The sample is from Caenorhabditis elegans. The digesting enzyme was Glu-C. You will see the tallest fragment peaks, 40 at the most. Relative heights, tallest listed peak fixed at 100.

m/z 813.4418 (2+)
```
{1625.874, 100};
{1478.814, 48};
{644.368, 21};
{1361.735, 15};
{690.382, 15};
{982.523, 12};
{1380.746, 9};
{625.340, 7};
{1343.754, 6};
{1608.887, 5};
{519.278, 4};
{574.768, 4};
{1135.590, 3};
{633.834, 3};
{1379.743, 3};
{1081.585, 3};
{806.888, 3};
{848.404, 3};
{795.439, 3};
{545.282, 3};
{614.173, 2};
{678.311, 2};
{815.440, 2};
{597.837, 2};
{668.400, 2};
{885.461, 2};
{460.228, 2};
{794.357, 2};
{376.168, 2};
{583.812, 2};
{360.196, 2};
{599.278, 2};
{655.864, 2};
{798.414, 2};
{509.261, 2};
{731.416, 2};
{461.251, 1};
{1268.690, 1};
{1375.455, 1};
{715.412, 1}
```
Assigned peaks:
- 885.46: y9
- 982.52: y10
- 1081.59: y11
- 644.37: b6
- 519.28: b10 2+
- 633.83: b13 2+
- 1379.74: b14
- 690.38: b14 2+
- 1478.81: b15
- 1361.74: b14-H2O
- 1625.87: precursor
Peptide: KTSVEVPAPQAGTIVE (fairly high)
Molecular formula: C71H120N18O25
Mass error: +1.1 ppm
Intensity explained: 74%
Protein: Dihydrolipoyllysine-residue succinyltransferase component of 2-oxoglutarate dehydrogenase complex, mitochondrial (dlst-1, O45148)
Residues: 103-118
Protein's organism: Caenorhabditis elegans
Precursor neutral mass: 1624.869 Da
Cleavage: one end was not made by the enzyme
Order taken from the database: K1-E5, A8-Q10, A11-T13